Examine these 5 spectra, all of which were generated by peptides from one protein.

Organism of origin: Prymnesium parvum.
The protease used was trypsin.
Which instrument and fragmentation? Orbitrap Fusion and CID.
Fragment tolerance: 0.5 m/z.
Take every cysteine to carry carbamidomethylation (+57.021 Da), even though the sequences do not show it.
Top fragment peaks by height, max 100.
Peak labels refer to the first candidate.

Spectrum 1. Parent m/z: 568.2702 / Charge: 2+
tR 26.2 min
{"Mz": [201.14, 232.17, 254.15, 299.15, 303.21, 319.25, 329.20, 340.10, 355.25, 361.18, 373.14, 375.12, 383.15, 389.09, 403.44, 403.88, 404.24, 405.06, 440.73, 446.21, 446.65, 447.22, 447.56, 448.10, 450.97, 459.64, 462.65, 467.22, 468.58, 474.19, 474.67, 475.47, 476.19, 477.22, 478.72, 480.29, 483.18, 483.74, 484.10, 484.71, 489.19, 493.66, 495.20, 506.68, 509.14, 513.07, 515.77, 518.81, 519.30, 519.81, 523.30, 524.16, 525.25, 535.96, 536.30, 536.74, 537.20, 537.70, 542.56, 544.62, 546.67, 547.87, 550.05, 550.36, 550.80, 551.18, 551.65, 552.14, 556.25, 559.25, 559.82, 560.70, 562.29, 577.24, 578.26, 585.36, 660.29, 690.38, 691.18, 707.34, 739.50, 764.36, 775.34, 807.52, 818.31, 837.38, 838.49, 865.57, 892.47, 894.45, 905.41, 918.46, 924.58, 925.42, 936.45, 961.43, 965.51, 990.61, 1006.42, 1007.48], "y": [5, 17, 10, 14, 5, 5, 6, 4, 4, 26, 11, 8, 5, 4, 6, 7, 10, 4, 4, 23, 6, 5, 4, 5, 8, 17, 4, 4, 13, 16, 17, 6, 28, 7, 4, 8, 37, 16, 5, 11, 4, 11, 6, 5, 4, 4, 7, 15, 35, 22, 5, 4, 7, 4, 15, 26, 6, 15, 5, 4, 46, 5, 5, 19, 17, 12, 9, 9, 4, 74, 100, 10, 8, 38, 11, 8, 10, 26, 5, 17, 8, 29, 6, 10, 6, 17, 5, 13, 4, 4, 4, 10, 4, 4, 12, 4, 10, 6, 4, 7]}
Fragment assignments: 232.17: y2 +GR; 361.18: y3 +E; 476.19: y4 +D; 577.24: y5 +T; 690.38: y6 +I; 837.38: y7 +M[+15.9949]; 965.51: y8 +Q; 483.18: y8 2+; 518.81: y9 2+ +A; 299.15: b3 +VAQ; 446.21: b4 +M[+15.9949]; 660.29: b6 +IT; 775.34: b7 +D; 961.43: b9 +EG; 477.22: y4 M+1; 578.26: y5 M+1; 838.49: y7 M+1
Rank 1: VAQM[+15.9949]ITDEGR (99%)

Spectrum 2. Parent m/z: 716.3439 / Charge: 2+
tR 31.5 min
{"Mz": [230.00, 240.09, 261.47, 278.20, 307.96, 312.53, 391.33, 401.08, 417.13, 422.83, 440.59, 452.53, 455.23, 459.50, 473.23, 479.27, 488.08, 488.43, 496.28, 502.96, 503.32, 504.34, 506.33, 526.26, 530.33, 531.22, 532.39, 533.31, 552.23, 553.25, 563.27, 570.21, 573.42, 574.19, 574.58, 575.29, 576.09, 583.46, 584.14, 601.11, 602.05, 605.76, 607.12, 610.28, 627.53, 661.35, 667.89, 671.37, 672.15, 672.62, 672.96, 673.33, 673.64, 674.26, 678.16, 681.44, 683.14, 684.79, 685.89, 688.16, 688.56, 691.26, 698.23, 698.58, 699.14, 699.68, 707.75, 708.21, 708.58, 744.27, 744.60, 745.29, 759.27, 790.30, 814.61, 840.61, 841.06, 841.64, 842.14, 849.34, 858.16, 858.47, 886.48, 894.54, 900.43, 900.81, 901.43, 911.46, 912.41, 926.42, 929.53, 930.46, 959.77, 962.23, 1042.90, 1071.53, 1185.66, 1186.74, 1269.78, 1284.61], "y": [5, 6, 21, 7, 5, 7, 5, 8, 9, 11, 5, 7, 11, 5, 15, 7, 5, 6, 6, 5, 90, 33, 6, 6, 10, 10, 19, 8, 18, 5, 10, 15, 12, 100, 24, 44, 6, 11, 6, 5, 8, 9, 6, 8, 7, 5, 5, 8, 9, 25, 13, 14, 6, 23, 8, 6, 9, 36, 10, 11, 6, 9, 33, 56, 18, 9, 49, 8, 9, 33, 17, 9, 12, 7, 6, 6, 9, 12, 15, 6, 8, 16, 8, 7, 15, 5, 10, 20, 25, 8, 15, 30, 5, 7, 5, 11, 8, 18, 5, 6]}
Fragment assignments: 503.32: y5; 574.19: y6 +A; 673.33: y7 +V; 744.27: y8 +A; 900.43: y10 +GV; 1071.53: y12 +GN; 1185.66: y13 +N; 1284.61: y14 +V; 532.39: b5; 688.56: b7 +GV; 759.27: b8 +A; 858.47: b9 +V; 929.53: b10 +A; 401.08: b4-NH3; 671.37: b7-NH3; 840.61: b9-H2O; 911.46: b10-H2O; 912.41: b10-NH3; 707.75: precursor-H2O 2+; 504.34: y5 M+1; 533.31: b5 M+1
Rank 1: M[+15.9949]VNGNGVAVAPDGSK (99%)

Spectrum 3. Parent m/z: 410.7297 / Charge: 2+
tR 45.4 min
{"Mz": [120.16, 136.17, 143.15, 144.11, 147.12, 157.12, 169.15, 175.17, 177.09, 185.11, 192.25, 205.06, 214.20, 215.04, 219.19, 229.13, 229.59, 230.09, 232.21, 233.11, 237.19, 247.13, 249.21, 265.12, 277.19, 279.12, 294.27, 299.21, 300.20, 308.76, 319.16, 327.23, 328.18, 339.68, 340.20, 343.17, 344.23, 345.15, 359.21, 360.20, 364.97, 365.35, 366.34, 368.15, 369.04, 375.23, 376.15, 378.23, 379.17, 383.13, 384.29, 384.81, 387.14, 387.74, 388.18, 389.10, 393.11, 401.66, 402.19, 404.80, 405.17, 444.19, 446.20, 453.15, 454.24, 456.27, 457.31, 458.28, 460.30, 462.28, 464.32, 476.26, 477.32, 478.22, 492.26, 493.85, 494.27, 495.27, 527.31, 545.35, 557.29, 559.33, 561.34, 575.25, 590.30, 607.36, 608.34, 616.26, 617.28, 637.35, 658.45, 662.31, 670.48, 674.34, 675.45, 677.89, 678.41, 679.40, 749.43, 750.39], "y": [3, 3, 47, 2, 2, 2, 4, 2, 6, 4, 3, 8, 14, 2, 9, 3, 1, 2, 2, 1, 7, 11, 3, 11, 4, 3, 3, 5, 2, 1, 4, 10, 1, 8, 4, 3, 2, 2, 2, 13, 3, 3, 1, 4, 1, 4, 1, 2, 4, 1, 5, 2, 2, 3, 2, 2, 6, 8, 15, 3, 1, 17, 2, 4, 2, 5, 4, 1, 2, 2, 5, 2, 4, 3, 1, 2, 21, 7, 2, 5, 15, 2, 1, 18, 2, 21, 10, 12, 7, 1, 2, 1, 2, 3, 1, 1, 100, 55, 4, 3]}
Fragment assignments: 147.12: y1 +K; 294.27: y2 +F; 365.35: y3 +A; 494.27: y4 +E; 607.36: y5 +I; 678.41: y6 +A; 749.43: y7 +A; 143.15: b2 +AA; 214.20: b3 +A; 327.23: b4 +I; 456.27: b5 +E; 674.34: b7 +AF; 277.19: y2-NH3; 590.30: y5-NH3; 299.21: a4; 120.16: F immonium; 495.27: y4 M+1; 608.34: y5 M+1; 675.45: b7 M+1; 679.40: y6 M+1
Rank 1: AAAIEAFK (99%)

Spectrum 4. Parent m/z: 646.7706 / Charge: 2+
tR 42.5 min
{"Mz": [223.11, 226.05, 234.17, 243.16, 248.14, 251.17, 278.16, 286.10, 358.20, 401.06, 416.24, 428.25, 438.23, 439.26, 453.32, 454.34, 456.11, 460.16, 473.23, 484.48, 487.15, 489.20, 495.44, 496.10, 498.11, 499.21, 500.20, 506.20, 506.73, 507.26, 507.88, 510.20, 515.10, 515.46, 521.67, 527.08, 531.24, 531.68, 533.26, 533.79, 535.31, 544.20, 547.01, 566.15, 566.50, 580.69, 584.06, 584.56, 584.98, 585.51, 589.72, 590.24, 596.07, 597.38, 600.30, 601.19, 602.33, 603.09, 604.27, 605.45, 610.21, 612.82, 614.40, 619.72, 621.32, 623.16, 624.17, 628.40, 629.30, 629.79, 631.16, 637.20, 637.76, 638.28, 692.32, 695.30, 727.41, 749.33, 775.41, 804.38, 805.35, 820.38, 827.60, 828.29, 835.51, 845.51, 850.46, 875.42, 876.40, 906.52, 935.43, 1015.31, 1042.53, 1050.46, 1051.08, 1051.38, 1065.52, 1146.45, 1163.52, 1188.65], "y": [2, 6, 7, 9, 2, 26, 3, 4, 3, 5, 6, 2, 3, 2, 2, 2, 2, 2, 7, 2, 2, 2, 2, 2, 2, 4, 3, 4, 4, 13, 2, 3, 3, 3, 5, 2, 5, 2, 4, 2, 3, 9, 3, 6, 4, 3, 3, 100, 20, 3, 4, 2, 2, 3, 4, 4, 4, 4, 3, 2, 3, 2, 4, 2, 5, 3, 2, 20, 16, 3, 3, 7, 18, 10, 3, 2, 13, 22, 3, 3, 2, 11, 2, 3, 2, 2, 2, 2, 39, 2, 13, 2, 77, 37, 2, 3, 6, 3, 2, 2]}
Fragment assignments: 278.16: y2 +MK; 506.20: y4 +DI; 621.32: y5 +D; 692.32: y6 +A; 749.33: y7 +G; 820.38: y8 +A; 935.43: y9 +D; 1050.46: y10 +D; 243.16: b2 +NQ; 358.20: b3 +D; 473.23: b4 +D; 544.20: b5 +A; 1146.45: b11; 226.05: b2-NH3; 456.11: b4-NH3; 637.76: precursor-H2O 2+
Rank 1: NQDDAGADDIMK (99%)

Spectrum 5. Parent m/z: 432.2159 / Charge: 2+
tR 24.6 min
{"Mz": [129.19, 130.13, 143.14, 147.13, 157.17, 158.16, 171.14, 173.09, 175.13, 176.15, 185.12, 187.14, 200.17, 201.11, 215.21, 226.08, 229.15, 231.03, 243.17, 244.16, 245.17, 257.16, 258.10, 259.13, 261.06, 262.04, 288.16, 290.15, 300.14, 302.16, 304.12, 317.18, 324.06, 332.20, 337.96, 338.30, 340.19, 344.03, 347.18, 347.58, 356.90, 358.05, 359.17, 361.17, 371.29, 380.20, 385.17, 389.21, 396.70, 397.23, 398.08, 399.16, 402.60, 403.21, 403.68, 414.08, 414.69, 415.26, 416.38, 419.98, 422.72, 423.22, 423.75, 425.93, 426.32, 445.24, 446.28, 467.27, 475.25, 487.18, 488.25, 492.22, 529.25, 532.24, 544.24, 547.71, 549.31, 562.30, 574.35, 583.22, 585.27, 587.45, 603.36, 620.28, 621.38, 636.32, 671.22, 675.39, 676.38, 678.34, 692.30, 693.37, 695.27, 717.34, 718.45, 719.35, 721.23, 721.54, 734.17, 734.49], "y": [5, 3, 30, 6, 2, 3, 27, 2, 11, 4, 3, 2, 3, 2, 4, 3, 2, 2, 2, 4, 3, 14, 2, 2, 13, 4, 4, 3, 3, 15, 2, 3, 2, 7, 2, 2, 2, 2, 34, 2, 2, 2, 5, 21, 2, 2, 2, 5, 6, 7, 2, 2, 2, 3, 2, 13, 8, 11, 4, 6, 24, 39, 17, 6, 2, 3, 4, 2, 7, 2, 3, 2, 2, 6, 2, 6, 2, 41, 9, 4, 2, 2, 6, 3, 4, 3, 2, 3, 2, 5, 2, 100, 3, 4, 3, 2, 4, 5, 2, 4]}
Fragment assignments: 147.13: y1 +K; 261.06: y2 +N; 332.20: y3 +A; 562.30: y5 +ET; 693.37: y6 +M; 347.18: y6 2+; 171.14: b2 +GL; 302.16: b3 +M; 532.24: b5 +ET; 603.36: b6 +A; 717.34: b7 +N; 244.16: y2-NH3; 585.27: b6-H2O; 143.14: a2; 423.22: precursor-H2O 2+; 718.45: b7 M+1
Rank 1: GLMETANK (98%)

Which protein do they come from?
Kinesin motor domain-containing protein (AB1Y20_009661, A0AB34K2N5).